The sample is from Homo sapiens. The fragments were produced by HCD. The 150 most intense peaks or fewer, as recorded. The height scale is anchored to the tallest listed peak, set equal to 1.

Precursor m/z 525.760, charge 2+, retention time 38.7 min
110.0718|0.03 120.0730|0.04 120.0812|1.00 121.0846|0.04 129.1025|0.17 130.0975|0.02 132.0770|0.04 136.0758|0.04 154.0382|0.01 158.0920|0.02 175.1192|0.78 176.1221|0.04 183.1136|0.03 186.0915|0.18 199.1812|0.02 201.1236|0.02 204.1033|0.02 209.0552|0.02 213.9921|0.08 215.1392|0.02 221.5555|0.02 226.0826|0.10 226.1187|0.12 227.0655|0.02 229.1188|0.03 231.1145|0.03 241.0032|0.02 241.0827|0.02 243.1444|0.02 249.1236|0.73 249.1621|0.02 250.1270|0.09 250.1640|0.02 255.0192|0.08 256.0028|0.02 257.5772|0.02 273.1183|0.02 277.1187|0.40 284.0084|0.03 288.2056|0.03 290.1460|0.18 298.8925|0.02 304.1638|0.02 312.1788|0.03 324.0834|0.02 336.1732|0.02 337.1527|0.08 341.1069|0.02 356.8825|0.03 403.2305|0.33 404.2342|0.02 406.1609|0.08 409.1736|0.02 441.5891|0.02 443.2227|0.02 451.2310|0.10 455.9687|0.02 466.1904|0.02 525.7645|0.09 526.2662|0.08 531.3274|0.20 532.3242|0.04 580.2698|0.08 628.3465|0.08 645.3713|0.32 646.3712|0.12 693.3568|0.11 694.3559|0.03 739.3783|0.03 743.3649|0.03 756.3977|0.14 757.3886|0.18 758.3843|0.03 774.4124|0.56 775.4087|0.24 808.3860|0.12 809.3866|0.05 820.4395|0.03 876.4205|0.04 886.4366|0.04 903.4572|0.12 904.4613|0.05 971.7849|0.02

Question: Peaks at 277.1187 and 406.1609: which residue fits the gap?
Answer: With a residue mass of 129.0426, glutamate (E) matches the gap of 129.0422.

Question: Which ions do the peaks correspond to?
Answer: y1 +R = 175.1192; y2 +D = 290.1460; y3 +I = 403.2305; y4 +K = 531.3274; y5 +N = 645.3713; y6 +E = 774.4124; y7 +E = 903.4572; b2 +FE = 277.1187; b3 +E = 406.1609; b7 = 876.4205; y1-NH3 = 158.0920; y2-NH3 = 273.1183; y5-NH3 = 628.3465; y6-H2O = 756.3977; y6-NH3 = 757.3886; y7-NH3 = 886.4366; y7-H2O^2+ = 443.2227; b6-H2O = 743.3649; a2 = 249.1236; precursor^2+ = 525.7645; int ID-CO = 201.1236; int ID = 229.1188; int NK = 243.1444; immonium F = 120.0812; immonium F 13C = 121.0846; y1 13C = 176.1221; a2 13C = 250.1270; y3 13C = 404.2342; precursor^2+ 13C = 526.2662; y5 13C = 646.3712; y6 13C = 775.4087; y7 13C = 904.4613

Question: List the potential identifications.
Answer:
1. FEENKIDR - 0.90